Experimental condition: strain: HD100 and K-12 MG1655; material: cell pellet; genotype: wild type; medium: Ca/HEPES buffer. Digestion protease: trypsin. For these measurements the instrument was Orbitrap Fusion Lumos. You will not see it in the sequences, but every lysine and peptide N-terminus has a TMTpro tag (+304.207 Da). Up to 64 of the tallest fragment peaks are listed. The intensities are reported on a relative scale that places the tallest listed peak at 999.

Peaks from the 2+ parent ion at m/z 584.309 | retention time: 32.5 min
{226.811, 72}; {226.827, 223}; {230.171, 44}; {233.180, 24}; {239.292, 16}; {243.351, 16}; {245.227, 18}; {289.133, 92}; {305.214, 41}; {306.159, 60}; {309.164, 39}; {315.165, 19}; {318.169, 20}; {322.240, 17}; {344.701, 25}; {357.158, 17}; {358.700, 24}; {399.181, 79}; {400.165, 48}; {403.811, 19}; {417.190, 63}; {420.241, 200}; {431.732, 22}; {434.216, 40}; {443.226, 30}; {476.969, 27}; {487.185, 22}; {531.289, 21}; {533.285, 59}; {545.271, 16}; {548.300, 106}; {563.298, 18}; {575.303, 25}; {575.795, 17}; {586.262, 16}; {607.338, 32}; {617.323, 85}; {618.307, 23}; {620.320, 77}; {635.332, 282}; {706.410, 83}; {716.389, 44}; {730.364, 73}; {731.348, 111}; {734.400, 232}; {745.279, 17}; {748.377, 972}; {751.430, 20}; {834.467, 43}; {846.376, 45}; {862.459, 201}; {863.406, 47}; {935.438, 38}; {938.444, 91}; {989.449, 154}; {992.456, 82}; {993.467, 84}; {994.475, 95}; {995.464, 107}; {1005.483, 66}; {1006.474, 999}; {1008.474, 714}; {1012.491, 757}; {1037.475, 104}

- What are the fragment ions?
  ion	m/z
y2+ +MR	306.159
y3+ +Q	434.216
y4+ +V	533.285
y5+ +S	620.320
y6+ +Q	748.377
b1+ +D	420.241
b2+ +Q	548.300
b3+ +S	635.332
b4+ +V	734.400
b5+ +Q	862.459
y2-NH3+	289.133
y3-NH3+	417.190
y6-H2O+	730.364
y6-NH3+	731.348
b3-H2O+	617.323
b3-NH3+	618.307
b4-H2O+	716.389
a3+	607.338
a4+	706.410
a5+	834.467
precursor-H2O++	575.303
precursor-NH3++	575.795
internal QSV	315.165
internal QSVQ	443.226
intact tag	305.214

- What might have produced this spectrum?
  DQSVQMR [very strong]

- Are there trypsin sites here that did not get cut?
  None were missed.

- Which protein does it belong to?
  Flp pilus assembly protein TadC (tadC, Q6MQJ6), residues 205 to 211.

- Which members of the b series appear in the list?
  b1, b2, b3, b4 and b5.

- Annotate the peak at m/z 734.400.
  The peak at m/z 734.400 comes from b4+, that is, the first 4 residues (DQSV), charge 1+.